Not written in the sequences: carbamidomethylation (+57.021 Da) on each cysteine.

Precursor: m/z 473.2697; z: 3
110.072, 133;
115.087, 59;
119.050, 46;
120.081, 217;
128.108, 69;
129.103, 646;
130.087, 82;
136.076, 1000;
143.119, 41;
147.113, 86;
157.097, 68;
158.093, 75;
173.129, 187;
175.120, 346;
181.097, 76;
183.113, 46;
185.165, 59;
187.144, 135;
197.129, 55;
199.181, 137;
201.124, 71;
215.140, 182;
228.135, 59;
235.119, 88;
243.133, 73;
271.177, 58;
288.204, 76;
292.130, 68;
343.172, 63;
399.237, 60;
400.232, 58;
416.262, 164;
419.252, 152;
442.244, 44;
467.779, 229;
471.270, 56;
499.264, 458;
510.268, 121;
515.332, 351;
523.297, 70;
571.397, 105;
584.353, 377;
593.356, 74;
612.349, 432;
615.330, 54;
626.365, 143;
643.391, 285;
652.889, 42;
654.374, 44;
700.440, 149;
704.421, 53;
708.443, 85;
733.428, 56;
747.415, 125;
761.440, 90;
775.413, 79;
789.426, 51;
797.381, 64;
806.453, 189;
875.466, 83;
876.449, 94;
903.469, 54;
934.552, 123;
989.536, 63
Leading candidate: RGEVGIYQVQLR (prob. 99%)
Modified residues: none | Theoretical neutral mass: 1416.7837 Da | Explained intensity: 59% | Bonds covered: 9 of 11 | Protein match: Integrin beta-4 (ITGB4, P16144) | Residues: 402-413 | Neutral mass: 1416.787 Da
Peak assignments: internal VG-CO = 129.103 | imm(Y) = 136.076 | internal VG = 157.097 | y1-NH3 = 158.093 | y1 = 175.120 | internal QV = 228.135 | y2-NH3 = 271.177 | y2 = 288.204 | internal YQ = 292.130 | b3 = 343.172 | y3-NH3 = 399.237 | y3 = 416.262 | b4 = 442.244 | a5 = 471.270 | b5 = 499.264 | y4 = 515.332 | a6 = 584.353 | b6 = 612.349 | y5-NH3 = 626.365 | y5 = 643.391 | a7 = 747.415 | b7 = 775.413 | y6-NH3 = 789.426 | y6 = 806.453 | b8 = 903.469

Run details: Source species: Homo sapiens. Recorded for this sample: material: integrin adhesion complexes from keratinocytes; time: 72 h culture; extract: DTBP-crosslinked integrin adhesion complex isolation, in-gel trypsin digestion. The peptides result from digestion with trypsin. The mass spectrometer was Q Exactive HF.